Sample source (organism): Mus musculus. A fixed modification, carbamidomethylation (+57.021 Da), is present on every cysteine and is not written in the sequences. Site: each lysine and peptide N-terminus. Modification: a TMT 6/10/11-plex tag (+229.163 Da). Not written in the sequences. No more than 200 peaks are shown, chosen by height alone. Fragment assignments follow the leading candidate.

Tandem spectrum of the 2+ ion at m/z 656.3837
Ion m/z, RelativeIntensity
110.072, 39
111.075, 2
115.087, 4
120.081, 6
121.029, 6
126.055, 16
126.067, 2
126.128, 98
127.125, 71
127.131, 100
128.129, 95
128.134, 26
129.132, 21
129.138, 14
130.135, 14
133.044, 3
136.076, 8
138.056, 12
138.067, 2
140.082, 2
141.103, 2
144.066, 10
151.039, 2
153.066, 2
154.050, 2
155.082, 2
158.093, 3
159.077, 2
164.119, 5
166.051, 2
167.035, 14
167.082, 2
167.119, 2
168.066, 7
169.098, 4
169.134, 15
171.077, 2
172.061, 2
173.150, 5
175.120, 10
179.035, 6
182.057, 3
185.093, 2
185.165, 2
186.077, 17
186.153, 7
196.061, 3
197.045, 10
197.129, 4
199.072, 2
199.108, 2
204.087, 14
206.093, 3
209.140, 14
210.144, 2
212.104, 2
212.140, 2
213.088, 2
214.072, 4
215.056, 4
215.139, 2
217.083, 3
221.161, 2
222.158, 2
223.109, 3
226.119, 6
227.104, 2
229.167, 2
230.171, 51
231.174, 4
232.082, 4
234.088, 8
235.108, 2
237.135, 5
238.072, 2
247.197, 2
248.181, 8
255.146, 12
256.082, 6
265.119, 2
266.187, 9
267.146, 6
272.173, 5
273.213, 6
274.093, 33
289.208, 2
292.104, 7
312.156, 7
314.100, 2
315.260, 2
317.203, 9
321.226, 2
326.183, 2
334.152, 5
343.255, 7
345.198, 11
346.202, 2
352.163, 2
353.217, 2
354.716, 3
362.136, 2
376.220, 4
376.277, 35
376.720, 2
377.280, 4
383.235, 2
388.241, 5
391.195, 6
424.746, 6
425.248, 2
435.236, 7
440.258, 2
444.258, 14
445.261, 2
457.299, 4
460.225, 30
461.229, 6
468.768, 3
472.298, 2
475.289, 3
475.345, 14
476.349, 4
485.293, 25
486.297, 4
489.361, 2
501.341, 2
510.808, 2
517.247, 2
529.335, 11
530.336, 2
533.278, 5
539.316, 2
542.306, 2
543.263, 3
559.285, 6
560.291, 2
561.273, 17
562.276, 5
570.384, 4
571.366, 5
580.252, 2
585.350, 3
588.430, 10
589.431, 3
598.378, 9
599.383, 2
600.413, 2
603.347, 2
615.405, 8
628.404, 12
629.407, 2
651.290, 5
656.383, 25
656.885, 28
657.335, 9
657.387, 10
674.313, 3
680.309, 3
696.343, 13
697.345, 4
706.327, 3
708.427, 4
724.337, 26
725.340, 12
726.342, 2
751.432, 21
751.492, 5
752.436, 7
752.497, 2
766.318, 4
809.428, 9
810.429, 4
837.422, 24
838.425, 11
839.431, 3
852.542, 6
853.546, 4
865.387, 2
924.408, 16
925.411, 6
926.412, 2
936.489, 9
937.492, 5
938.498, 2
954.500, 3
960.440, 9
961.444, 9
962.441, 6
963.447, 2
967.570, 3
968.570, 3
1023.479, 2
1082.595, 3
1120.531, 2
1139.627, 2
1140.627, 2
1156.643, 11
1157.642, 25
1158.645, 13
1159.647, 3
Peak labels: 126.128 tag reporter | 127.125 tag reporter | 127.131 tag reporter | 128.129 tag reporter | 128.134 tag reporter | 129.132 tag reporter | 129.138 tag reporter | 130.135 tag reporter | 136.076 immonium Y | 230.171 intact tag | 231.174 intact tag isotope | 317.203 a1 | 345.198 b1 | 346.202 b1 isotope | 376.220 internal YLV | 376.277 y1 | 377.280 y1 isotope | 460.225 b2 | 461.229 b2 isotope | 475.345 y2 | 476.349 y2 isotope | 533.278 a3 | 543.263 b3-H2O | 561.273 b3 | 562.276 b3 isotope | 588.430 y3 | 589.431 y3 isotope | 656.383 prec++ | 656.885 prec++ isotope | 657.387 prec++ 2nd isotope | 696.343 a4 | 697.345 a4 isotope | 706.327 b4-H2O | 724.337 b4 | 725.340 b4 isotope | 726.342 b4 2nd isotope | 751.492 y4 | 752.497 y4 isotope | 809.428 a5 | 810.429 a5 isotope | 837.422 b5 | 838.425 b5 isotope | 839.431 b5 2nd isotope | 852.542 y5 | 853.546 y5 isotope | 936.489 b6 | 937.492 b6 isotope | 938.498 b6 2nd isotope | 967.570 y6 | 968.570 y6 isotope
Assignment: N(deam)N(deam)TYLVK
Assignment confidence: very strong, 99%
Mods: deamidation on N1 and deamidation on N2; Formula: C54[13C]8H100N10[15N]2O18; Source protein: Protein GOLM2 (Golm2, Q6P2L7); Residues whose order the peaks leave open: none